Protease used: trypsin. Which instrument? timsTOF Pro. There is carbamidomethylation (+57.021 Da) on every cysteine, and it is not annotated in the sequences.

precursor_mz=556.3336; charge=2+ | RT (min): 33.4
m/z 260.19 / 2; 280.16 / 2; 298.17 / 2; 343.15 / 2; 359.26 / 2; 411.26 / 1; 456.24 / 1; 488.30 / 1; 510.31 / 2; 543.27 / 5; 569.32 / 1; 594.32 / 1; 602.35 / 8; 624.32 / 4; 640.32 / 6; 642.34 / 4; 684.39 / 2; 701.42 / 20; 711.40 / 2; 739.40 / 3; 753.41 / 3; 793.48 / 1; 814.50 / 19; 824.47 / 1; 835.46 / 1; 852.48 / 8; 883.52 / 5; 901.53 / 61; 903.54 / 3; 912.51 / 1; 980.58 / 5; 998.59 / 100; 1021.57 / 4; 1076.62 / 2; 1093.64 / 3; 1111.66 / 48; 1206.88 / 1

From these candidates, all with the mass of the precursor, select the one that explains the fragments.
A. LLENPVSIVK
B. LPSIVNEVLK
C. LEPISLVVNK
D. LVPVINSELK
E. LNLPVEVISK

Selected: B, LPSIVNEVLK.

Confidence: high, 99%
Identified fragments: y9 (998.59), y8 (901.53), precursor (1111.66), y6 (701.42), y7 (814.50), y5 (602.35), b8 (852.48), internal PSIVNE (640.32), y9-H2O (980.58), y8-H2O (883.52), b7 (753.41), y6-NH3 (684.39), b3 (298.17), y3 (359.26), y2 (260.19), b3-H2O (280.16), b8-NH3 (835.46), b4 (411.26), y4 (488.30), internal IVNE (456.24)